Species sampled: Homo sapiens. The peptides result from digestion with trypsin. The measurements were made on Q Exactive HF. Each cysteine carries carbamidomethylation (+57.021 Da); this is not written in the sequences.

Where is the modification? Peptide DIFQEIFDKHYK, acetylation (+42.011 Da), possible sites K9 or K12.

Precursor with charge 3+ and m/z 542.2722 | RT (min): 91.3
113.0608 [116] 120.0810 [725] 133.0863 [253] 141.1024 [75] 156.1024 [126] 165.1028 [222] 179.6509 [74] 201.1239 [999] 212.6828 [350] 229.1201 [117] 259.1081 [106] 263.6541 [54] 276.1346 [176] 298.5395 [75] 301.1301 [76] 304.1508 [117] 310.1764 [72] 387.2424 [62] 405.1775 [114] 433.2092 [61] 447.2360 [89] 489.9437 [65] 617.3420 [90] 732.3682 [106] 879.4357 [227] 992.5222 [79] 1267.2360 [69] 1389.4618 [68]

site: K9 | peptide: DIFQEIFDK[Acetyl]HYK. Putting the modification on K9 matches y2 at 310.1764 and y3 at 447.2360; putting it on K12 does not.

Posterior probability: 99%
Matched peaks: 120.0810 immonium F, 201.1239 a2, 229.1201 b2, 276.1346 internal FQ, 301.1301 internal HY, 310.1764 y2, 405.1775 internal FQE, 433.2092 internal FDK[Acetyl], 447.2360 y3, 617.3420 y4, 732.3682 y5, 879.4357 y6, 992.5222 y7